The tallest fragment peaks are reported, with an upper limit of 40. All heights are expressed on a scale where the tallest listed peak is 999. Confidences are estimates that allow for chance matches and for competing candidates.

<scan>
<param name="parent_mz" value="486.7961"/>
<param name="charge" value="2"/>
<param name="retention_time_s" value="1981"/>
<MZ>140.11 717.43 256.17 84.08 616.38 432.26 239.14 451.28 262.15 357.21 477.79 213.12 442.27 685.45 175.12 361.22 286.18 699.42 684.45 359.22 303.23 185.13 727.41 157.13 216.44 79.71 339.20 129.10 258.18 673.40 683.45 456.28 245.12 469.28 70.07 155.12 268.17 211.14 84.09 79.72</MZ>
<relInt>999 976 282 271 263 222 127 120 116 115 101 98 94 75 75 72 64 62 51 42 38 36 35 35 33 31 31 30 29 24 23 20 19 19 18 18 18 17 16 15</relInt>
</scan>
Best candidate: AK(prop)TK(prop)AVSR
Confidence: 0.90
Intensity explained: 60%
Protein: Histone H2A.Z (H2AZ1, P0C0S5)
Organism: Homo sapiens
Measured neutral mass: 971.578 Da
Matched peaks: {"717.43": "y6", "256.17": "b2", "616.38": "y5", "432.26": "y4", "239.14": "b2-NH3", "451.28": "y7^2", "262.15": "y2", "357.21": "b3", "477.79": "precursor-H2O^2", "442.27": "y7-H2O^2", "175.12": "y1", "361.22": "y3", "286.18": "internal-K(prop)T", "699.42": "y6-H2O", "359.22": "y6^2", "339.20": "b3-H2O", "258.18": "internal-K(prop)T-CO", "456.28": "internal-TK(prop)AV", "245.12": "y2-NH3", "268.17": "internal-K(prop)T-H2O"}

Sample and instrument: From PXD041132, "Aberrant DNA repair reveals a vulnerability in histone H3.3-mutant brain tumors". The material is from Homo sapiens. The sample: strain: U2OS; material: cells (histone gel bands from total extract). Proteolytic enzyme: trypsin. Data were collected with HCD fragmentation on Q Exactive HF.